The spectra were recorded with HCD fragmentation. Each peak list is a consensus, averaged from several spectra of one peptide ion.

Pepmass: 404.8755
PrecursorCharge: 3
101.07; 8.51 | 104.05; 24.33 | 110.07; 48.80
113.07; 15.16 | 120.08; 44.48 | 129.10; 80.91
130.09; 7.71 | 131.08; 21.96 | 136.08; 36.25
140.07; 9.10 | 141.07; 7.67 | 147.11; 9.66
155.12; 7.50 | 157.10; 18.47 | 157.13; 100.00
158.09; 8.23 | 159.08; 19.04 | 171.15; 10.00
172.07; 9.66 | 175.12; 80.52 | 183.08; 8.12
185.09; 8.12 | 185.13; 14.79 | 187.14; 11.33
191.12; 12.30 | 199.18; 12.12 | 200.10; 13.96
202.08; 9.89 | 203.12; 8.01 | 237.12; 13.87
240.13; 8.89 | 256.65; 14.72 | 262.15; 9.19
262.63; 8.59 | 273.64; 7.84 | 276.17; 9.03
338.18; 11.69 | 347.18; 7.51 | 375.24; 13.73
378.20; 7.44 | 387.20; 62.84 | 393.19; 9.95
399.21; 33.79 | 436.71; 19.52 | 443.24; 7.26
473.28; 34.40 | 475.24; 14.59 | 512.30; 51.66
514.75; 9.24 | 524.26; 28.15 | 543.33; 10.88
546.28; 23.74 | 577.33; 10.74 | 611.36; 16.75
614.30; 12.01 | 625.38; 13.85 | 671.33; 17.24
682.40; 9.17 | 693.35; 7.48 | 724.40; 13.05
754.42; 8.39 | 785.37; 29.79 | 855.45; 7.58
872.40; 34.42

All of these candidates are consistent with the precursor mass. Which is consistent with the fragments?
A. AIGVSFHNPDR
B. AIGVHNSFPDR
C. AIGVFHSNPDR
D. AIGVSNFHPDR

Candidate D, AIGVSNFHPDR. b and y ions matched in the spectrum: 8 for A, 6 for B, 6 for C and 11 for D.

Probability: 99%
Labelled peaks:
157.13 → a2+
129.10 → internal GV-CO
175.12 → y1+
387.20 → y3+
110.07 → imm(H)
120.08 → imm(F)
872.40 → y7+
785.37 → y6+
524.26 → y4+
436.71 → y7++
157.10 → internal GV
671.33 → y5+
185.13 → b2+
393.19 → y6++
202.08 → internal SN
514.75 → y9++
262.63 → y4++
158.09 → y1-NH3+